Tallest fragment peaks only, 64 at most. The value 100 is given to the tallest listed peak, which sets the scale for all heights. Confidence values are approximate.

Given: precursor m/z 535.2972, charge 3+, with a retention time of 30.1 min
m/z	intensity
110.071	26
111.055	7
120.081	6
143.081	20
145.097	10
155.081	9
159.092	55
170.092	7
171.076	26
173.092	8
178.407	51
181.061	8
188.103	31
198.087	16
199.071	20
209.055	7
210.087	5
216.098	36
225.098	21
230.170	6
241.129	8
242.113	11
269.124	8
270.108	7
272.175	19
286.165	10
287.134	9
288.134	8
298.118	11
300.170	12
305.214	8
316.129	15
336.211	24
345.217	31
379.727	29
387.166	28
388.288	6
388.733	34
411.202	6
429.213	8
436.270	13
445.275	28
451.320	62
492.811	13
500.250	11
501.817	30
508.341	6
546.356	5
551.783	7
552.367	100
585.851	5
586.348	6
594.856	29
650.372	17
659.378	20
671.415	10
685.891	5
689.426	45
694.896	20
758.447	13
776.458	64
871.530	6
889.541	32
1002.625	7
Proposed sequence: NTAEWLLSHTK(+304.21) - confident, 99%
Elemental formula: C66[13C]7H115N17[15N]2O21
Explained intensity: 84%
Protein match: Purine nucleoside phosphorylase (PNP, P00491)
Location: 12-22
Species: Homo sapiens
Measured neutral mass: 1602.870 Da
Peak annotations: 451.320 [y1 +K(+304.21)], 552.367 [y2 +T], 689.426 [y3 +H], 345.217 [y3(2+)], 776.458 [y4 +S], 388.733 [y4(2+)], 889.541 [y5 +L], 445.275 [y5(2+)], 1002.625 [y6 +L], 501.817 [y6(2+)], 594.856 [y7(2+) +W], 659.378 [y8(2+) +E], 694.896 [y9(2+) +A], 216.098 [b2 +NT], 287.134 [b3 +A], 671.415 [y3-H2O], 336.211 [y3-H2O(2+)], 758.447 [y4-H2O], 379.727 [y4-H2O(2+)], 871.530 [y5-H2O], 436.270 [y5-H2O(2+)], 492.811 [y6-H2O(2+)], 585.851 [y7-H2O(2+)], 586.348 [y7-NH3(2+)], 650.372 [y8-H2O(2+)], 685.891 [y9-H2O(2+)], 198.087 [b2-H2O], 199.071 [b2-NH3], 269.124 [b3-H2O], 270.108 [b3-NH3], 188.103 [a2], 145.097 [internal TA-CO], 155.081 [internal TA-H2O], 173.092 [internal TA], 225.098 [internal SH], 272.175 [internal WL-CO], 288.134 [internal EW-CO], 298.118 [internal EW-H2O], 300.170 [internal WL], 316.129 [internal EW], 387.166 [internal AEW], 411.202 [internal EWL-H2O], 429.213 [internal EWL], 500.250 [internal AEWL], 110.071 [immonium H], 159.092 [immonium W], 305.214 [tag ion]

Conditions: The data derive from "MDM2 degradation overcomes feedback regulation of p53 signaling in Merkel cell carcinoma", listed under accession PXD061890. Sample source (organism): Homo sapiens. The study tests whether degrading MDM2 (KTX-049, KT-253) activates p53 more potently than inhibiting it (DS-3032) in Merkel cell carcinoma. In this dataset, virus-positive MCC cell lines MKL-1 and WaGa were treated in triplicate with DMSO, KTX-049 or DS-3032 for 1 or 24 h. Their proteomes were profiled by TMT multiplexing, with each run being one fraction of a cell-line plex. The peptides result from digestion with trypsin. The mass spectrometer used was Orbitrap Fusion Lumos, with HCD as the fragmentation method.